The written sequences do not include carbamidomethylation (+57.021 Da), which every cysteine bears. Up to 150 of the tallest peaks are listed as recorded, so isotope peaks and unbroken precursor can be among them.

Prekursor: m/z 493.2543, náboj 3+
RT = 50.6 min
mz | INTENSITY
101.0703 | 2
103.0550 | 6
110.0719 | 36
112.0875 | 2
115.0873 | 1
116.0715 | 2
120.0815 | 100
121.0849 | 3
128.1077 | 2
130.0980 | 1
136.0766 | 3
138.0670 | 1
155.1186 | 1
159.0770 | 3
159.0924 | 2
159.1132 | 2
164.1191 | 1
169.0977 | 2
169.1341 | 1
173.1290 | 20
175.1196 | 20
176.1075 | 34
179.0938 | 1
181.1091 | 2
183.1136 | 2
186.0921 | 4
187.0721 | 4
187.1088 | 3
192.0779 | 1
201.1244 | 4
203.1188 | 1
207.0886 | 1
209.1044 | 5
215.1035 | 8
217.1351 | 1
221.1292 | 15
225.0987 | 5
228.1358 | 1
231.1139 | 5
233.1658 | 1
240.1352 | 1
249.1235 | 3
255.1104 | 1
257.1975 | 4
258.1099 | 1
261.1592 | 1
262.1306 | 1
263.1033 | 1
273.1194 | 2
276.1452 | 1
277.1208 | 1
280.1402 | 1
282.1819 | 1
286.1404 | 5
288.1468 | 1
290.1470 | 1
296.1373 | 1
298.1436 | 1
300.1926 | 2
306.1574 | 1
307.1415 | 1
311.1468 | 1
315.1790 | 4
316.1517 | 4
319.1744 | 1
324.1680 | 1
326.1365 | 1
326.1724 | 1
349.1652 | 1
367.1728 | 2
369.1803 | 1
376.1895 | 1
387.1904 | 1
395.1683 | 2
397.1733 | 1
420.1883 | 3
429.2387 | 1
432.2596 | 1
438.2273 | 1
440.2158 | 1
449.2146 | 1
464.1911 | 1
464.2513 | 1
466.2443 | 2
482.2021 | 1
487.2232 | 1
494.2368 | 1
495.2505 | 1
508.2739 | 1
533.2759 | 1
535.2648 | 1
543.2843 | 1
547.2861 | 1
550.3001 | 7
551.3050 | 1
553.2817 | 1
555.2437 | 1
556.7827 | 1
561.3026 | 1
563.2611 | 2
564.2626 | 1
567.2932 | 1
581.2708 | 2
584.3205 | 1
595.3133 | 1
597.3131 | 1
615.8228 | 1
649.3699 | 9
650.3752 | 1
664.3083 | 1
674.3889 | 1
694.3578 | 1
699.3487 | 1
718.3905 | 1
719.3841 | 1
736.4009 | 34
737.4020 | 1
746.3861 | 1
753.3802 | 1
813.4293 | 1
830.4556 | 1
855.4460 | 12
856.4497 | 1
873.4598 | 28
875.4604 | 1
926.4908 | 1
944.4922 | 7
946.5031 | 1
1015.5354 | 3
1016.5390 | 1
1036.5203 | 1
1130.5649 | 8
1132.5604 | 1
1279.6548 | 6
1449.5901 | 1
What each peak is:
120.0815 imm F
110.0719 imm H
736.4009 y6
873.4598 y7
175.1196 y1
173.1290 TV-CO internal
221.1292 a2
855.4460 y7-H2O
649.3699 y5
1130.5649 y10
215.1035 VD internal
550.3001 y4
944.4922 y8
209.1044 AH internal
231.1139 b2-H2O
286.1404 VDA internal
225.0987 HS internal
187.0721 DA internal
316.1517 TVD internal
201.1244 TV internal
187.1088 SV internal
249.1235 b2
1015.5354 y9
420.1883 y3-NH3
121.0849 imm F isotope
159.0770 DA-CO internal
273.1194 y2-NH3
183.1136 TV-H2O internal
395.1683 DAAH internal
181.1091 AH-CO internal
169.0977 SV-H2O internal
367.1728 AAHS internal
300.1926 SVL internal
112.0875 imm R-NH3
159.1132 SV-CO internal
718.3905 y6-H2O
290.1470 y2
926.4908 y8-H2O
856.4497 y7-H2O isotope
508.2739 y9^2+
207.0886 HS-H2O internal
280.1402 AAH internal
533.2759 y4-NH3
233.1658 LF-CO internal
296.1373 AHS internal
737.4020 y6 isotope
263.1033 FD internal
324.1680 HSV internal
650.3752 y5 isotope
306.1574 HSV-H2O internal
551.3050 y4 isotope
258.1099 DAA internal
556.7827 y10-H2O^2+
387.1904 TVDA internal
376.1895 LFD internal
261.1592 LF internal
282.1819 SVL-H2O internal
1016.5390 y9 isotope
Proposed sequence: FTVDAAHSVLFDR [99%]
PTMs: none
Chemical formula: C67H100N18O20
Monoisotopic mass: 1476.7361 Da
Protein: FeS assembly protein SufD (HMPREF9195_01179, A0AA87TEX4)
Order not shown by the fragments: F1-T2, L10-F11

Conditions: Conditions of this sample: material: cell pellet. Protein cleavage by trypsin. Data acquired on Q Exactive.